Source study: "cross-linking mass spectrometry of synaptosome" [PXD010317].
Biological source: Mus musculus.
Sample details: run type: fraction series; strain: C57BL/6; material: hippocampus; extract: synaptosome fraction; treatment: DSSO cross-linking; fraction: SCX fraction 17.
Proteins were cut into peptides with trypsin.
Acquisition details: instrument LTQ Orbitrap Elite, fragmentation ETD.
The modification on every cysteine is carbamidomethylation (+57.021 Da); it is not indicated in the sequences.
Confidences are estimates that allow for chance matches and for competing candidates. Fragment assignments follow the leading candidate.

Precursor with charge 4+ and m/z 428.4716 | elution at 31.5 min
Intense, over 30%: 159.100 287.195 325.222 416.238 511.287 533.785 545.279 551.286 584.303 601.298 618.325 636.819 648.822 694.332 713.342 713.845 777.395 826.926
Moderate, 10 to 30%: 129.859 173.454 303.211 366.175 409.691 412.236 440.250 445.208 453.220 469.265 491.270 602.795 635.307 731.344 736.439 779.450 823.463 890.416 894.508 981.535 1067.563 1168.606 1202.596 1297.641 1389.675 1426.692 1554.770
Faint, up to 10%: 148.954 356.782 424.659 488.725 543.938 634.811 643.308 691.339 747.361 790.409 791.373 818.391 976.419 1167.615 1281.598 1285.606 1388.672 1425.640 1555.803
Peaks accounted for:
159.100: z1
287.195: z2
303.211: y2
325.222: c3
366.175: z6^2
409.691: z7^2
412.236: c8^2
416.238: z3
440.250: c4
445.208: z8^2
488.725: z9^2
491.270: c10^2
511.287: c5
545.279: z4
584.303: c12^2
601.298: z11^2
636.819: z12^2
648.822: c13^2
694.332: z13^2
713.342: c14^2
713.845: c14^2 M+1
731.344: z6
736.439: c7
747.361: y6
777.395: c15^2
791.373: z15^2
823.463: c8
890.416: z8+H
894.508: c9
981.535: c10
1167.615: c12
1202.596: z11+H
1388.672: z13+H
1389.675: z13+H M+1
Putative IDs: {"LPPDAKPSASEGEEKR": "99%"}
Modifications: none
Elemental formula: C72H119N21O27
Share of listed intensity explained: 72%
Bond coverage: 12 of 15
Protein match: Protein piccolo (Pclo, Q9QYX7)
Protein's organism: Mus musculus
Residues whose order the peaks leave open: K6-P7, E11-G12